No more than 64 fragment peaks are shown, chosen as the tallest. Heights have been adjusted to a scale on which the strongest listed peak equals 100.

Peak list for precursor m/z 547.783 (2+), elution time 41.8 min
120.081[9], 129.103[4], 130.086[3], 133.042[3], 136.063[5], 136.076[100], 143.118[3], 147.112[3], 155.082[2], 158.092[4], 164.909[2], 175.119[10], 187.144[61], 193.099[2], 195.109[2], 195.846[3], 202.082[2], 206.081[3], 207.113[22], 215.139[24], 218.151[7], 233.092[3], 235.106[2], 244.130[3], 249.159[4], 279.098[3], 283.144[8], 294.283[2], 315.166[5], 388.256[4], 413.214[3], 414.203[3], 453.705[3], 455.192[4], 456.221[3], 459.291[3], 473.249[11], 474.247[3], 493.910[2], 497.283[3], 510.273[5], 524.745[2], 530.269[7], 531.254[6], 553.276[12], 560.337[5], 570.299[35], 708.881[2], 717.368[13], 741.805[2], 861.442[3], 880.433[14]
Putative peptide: TLYFPPNSR (probable)
Chemical formula: C51H75N13O14
Theoretical neutral mass: 1093.5556 Da
Intensity explained: 66%
From protein: Exo-beta-1,3-glucanase (PROFUN_10385, A0A2P6NED3)
Observed mass: 1093.551 Da
Order not fixed by the main ion series: T1-L2, P6-S8
Matched peaks: immonium F 120.081, immonium Y 136.076, y1-NH3+ 158.092, y1+ 175.119, a2+ 187.144, int NS 202.082, b2+ 215.139, y4-NH3+ 456.221, y4+ 473.249, y5-NH3+ 553.276, y5+ 570.299, y6+ 717.368, y7+ 880.433

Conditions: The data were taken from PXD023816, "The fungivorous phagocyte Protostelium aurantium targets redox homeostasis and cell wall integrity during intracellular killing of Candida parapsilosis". Species listed for the study: Lodderomyces parapsilosis and Planoprotostelium fungivorum. The sample: material: amoeba trophozoite cytoplasmic granules; medium: 2 mM phosphate buffer with Candida parapsilosis as food; extract: 2% acetic acid extract of membrane pellet, 10 kDa concentrated. Proteins were digested with trypsin. Instrument of acquisition: Q Exactive HF.